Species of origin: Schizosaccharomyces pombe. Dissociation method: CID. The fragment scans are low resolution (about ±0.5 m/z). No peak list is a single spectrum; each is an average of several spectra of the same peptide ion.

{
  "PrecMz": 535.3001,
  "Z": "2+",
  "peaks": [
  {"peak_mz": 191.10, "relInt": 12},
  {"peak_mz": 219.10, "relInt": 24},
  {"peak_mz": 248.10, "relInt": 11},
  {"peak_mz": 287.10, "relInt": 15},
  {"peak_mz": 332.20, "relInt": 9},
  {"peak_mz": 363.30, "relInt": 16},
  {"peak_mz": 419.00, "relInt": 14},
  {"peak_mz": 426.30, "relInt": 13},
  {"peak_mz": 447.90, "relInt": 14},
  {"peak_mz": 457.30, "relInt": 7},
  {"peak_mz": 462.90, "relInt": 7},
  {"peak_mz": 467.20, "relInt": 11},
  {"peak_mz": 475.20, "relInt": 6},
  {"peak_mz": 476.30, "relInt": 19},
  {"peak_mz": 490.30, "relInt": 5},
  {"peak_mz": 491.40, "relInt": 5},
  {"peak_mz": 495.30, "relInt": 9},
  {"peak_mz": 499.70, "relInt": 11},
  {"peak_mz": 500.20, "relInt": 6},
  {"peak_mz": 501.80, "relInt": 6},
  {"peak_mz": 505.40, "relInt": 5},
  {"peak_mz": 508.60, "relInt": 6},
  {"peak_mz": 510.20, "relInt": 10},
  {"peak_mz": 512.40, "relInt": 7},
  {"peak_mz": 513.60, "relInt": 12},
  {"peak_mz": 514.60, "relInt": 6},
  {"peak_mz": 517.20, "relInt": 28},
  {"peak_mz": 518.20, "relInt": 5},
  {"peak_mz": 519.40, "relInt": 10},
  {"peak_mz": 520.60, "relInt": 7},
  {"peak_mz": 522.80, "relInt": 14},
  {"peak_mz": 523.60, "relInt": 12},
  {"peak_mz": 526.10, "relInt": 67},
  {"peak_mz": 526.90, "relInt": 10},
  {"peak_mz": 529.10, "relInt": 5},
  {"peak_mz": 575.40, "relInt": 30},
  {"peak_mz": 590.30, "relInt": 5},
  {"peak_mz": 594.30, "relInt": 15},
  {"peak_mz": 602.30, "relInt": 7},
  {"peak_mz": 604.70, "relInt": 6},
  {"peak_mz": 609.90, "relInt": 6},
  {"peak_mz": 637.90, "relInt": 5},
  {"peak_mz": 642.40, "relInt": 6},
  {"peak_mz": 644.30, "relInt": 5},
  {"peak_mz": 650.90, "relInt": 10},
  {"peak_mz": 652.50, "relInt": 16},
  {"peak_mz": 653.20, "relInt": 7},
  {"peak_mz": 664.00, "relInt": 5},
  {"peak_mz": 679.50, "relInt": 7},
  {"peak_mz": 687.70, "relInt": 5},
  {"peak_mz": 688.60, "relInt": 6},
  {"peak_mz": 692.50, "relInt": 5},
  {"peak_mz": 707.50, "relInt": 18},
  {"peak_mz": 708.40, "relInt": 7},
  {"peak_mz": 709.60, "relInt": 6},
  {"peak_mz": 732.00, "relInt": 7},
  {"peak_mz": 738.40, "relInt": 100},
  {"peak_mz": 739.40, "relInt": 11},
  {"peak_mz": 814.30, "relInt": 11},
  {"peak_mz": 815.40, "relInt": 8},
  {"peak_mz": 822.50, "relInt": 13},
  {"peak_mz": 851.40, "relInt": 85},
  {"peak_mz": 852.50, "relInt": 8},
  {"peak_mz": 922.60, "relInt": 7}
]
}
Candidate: FAIYVLDTK - secure
Cleavages seen: 7 of 8
Source protein: Uncharacterized protein C1020.05 (SPCC1020.05, O59759)
Position in protein: 341-349
Interpreted peaks: 248.10 y2, 363.30 y3, 476.30 y4, 575.40 y5, 738.40 y6, 851.40 y7, 426.30 y7(2+), 922.60 y8, 219.10 b2, 332.20 b3, 495.30 b4, 594.30 b5, 707.50 b6, 822.50 b7, 191.10 a2, 526.10 precursor-18(2+), 708.40 b6 iso1, 739.40 y6 iso1, 852.50 y7 iso1